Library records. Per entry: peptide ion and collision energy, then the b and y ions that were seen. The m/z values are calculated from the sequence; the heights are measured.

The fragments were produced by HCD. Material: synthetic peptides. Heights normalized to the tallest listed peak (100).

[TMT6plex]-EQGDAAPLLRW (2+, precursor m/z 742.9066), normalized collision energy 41
801.3940: 100 b6
659.3198: 99 b4
730.3569: 73 b5
826.4934: 51 y7
359.2128: 36 b1
487.2714: 16 b2
1011.5308: 15 b8
684.4191: 14 y5
1126.6003: 13 y10
755.4563: 9 y6
941.5203: 9 y8
361.1983: 8 y2
898.4468: 8 b7
544.2928: 7 b3
1124.6149: 7 b9
998.5418: 6 y9
205.0972: 5 y1
474.2823: 5 y3
640.8616: 5 b10 2+

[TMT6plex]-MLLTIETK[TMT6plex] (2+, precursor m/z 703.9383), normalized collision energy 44
361.2107: 100 b1
474.2948: 72 b2
477.3234: 39 y2
587.3788: 37 b3
688.4265: 30 b4
376.2757: 29 y1
606.3660: 25 y3
820.4977: 16 y5
719.4501: 12 y4
930.5532: 8 b6
933.5818: 8 y6
801.5106: 7 b5
1046.6659: 5 y7
360.2287: 3 y4 2+
1031.6008: 1 b7

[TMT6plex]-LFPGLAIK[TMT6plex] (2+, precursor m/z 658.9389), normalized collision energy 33
827.5552: 100 y6
490.3227: 99 b2
343.2543: 68 b1
974.6236: 35 y7
376.2757: 30 y1
560.3969: 16 y3
489.3598: 12 y2
730.5024: 9 y5
487.8155: 8 y7 2+
757.4810: 8 b5
941.6022: 8 b7
414.2812: 6 y6 2+
644.3969: 5 b4
673.4810: 4 y4
587.3754: 2 b3

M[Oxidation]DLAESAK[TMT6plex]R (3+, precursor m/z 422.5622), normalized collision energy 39
445.7665: 100 y6 2+
345.7266: 46 y4 2+
502.3085: 43 y7 2+
175.1190: 35 y1
410.2479: 29 y5 2+
559.8220: 21 y8 2+
263.0696: 10 b2
302.2106: 3 y3 2+
376.1537: 3 b3
690.4460: 2 y4
266.6920: 1 y2 2+
819.4886: 1 y5
890.5257: 1 y6

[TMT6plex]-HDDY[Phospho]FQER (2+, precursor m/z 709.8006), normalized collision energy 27
597.2830: 100 b3
175.1190: 99 y1
822.3182: 79 y5
482.2561: 55 b2
937.3452: 45 y6
1052.3721: 39 y7
367.2291: 38 b1
1244.4823: 34 b7
304.1616: 21 y2
1115.4397: 15 b6
987.3811: 14 b5
622.7448: 13 b7 2+
558.2234: 12 b6 2+
420.6600: 9 b4 2+

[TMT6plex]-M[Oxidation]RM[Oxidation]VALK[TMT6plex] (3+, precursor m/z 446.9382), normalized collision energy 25
489.3598: 100 y2
376.2757: 93 y1
560.3969: 37 y3
267.1570: 36 b2 2+
659.4653: 35 y4
340.6747: 26 b3 2+
481.8046: 17 y6 2+
806.5007: 16 y5
390.2089: 10 b4 2+
245.1835: 8 y2 2+
482.2695: 4 b6 2+

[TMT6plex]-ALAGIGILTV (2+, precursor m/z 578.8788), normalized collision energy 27
825.5396: 100 b7
712.4555: 84 b6
219.1339: 57 y2
938.6236: 48 b8
655.4340: 19 b5
332.2180: 11 y3
542.3500: 7 b4
485.3285: 4 b3
118.0863: 2 y1
414.2914: 2 b2
502.3235: 2 y5
1039.6713: 1 b9

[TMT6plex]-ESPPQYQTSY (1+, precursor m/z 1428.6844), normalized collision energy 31
983.4469: 100 y8
768.4089: 38 b5
446.2448: 36 b2
1059.5309: 33 b7
931.4723: 31 b6
359.2128: 20 b1
1160.5785: 15 b8
886.3941: 10 y7
1070.4789: 9 y9
543.2976: 8 b3
1247.6106: 8 b9
640.3503: 1 b4
661.2828: 1 y5

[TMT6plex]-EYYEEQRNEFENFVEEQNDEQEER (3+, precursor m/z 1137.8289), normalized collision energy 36
690.3053: 100 y5
930.9155: 80 b12 2+
1004.4498: 63 b13 2+
175.1190: 59 y1
943.4246: 58 b5
1118.5052: 54 b15 2+
304.1616: 52 y2
359.2128: 52 b1
873.8940: 49 b11 2+
814.3821: 47 b4
1305.5189: 46 y10
1176.4763: 45 y9
1053.9839: 41 b14 2+
1235.0311: 38 y19 2+
561.2627: 34 y4
1047.4337: 34 y8
1361.5908: 34 b19 2+
735.8386: 33 b9 2+
1183.0265: 31 b16 2+
522.2761: 29 b2
685.3395: 28 b3
1404.5874: 26 y11
919.3752: 23 y7
1071.4833: 22 b6
1527.1370: 19 y23 2+
614.2958: 18 b7 2+
1619.1840: 16 b23 2+
805.3323: 15 y6
809.3727: 15 b10 2+
1665.6987: 15 y13
1299.5524: 14 y20 2+
1247.0558: 13 b17 2+
671.3173: 11 b8 2+
1551.6558: 11 y12
433.2041: 10 y3
1445.6053: 8 y22 2+
1304.0773: 7 b18 2+
1364.0737: 6 y21 2+
1426.1121: 6 b20 2+
1554.6626: 5 b22 2+
1171.0018: 4 y18 2+
1227.5844: 4 b7
1470.6698: 4 b9
1941.8097: 4 y15
1490.1414: 3 b21 2+
1746.7809: 3 b11
1794.7413: 3 y14
1341.6273: 2 b8
1617.7383: 2 b10

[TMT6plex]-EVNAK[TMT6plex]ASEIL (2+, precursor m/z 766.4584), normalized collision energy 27
700.9111: 100 b9 2+
644.3691: 78 b8 2+
359.2128: 13 b1
579.8478: 13 b7 2+
500.8132: 12 b5 2+
536.3318: 12 b6 2+
458.2812: 9 b2
1074.6356: 5 y8
1173.7041: 5 y9
572.3242: 4 b3
643.3613: 3 b4
889.5556: 3 y6
960.5927: 2 y7
245.1860: 1 y2